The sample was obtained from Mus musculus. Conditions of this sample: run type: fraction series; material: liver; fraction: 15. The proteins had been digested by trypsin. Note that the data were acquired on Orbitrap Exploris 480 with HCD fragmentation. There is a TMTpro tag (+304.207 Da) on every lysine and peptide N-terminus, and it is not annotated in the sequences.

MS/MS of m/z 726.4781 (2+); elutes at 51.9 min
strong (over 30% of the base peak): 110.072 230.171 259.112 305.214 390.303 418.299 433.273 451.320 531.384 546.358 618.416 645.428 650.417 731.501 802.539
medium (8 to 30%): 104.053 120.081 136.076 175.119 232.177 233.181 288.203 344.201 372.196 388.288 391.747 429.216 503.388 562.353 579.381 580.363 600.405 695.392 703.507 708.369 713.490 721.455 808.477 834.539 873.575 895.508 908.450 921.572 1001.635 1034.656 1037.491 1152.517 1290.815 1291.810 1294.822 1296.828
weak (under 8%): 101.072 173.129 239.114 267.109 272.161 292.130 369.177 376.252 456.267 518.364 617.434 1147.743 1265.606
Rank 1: LISLAAQK
Chance of being right: 99%
Modified residues: only the fixed ones
Precursor mass error: +3.3 ppm
Share of listed intensity explained: 48%
Bond coverage: 7 of 7
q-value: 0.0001
Species: Mus musculus
Measured neutral mass: 1450.942 Da
Annotation:
- 101.072: immonium Q
- 272.161: internal SLA
- 305.214: tag ion
- 390.303: a1
- 418.299: b1
- 451.320: y1
- 503.388: a2
- 531.384: b2
- 562.353: y2-NH3
- 579.381: y2
- 600.405: b3-H2O
- 618.416: b3
- 650.417: y3
- 703.507: a4
- 713.490: b4-H2O
- 721.455: y4
- 731.501: b4
- 802.539: b5
- 834.539: y5
- 873.575: b6
- 921.572: y6
- 1001.635: b7
- 1034.656: y7